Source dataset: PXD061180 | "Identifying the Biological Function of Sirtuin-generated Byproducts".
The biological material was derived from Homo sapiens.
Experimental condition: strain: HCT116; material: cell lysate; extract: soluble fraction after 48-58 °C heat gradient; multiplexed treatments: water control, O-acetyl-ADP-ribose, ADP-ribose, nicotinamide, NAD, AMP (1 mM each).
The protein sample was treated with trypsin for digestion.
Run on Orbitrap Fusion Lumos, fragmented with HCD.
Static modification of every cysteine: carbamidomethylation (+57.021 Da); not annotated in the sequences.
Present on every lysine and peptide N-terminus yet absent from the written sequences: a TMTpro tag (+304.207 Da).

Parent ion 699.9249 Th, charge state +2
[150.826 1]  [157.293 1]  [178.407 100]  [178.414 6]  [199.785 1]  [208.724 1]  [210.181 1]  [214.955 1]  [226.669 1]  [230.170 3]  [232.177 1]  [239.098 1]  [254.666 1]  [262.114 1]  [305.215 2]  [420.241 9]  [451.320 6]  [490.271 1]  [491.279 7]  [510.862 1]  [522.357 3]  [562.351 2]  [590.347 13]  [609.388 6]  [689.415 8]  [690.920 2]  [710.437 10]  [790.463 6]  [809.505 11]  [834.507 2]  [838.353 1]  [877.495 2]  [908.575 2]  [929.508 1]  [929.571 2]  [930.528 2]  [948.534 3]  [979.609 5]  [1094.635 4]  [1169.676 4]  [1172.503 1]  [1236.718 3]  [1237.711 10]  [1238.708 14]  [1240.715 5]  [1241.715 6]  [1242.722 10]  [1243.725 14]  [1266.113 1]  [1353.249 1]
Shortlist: {"DAVVTSAK": "99%"}
Modifications: only the fixed ones; Formula: C49[13C]14H109N11[15N]4O19; Theoretical neutral mass: 1397.8375 Da; Precursor error: -1.6 ppm; Explained intensity: 32%; Cleavages seen: 7 of 7
Peak assignments:
  451.32 y1
  522.36 y2
  609.39 y3
  710.44 y4
  809.51 y5
  908.58 y6
  979.61 y7
  420.24 b1
  491.28 b2
  590.35 b3
  689.42 b4
  790.46 b5
  877.50 b6
  948.53 b7
  930.53 b7-H2O
  562.35 a3
  690.92 precursor-H2O^2
  305.22 cleaved tag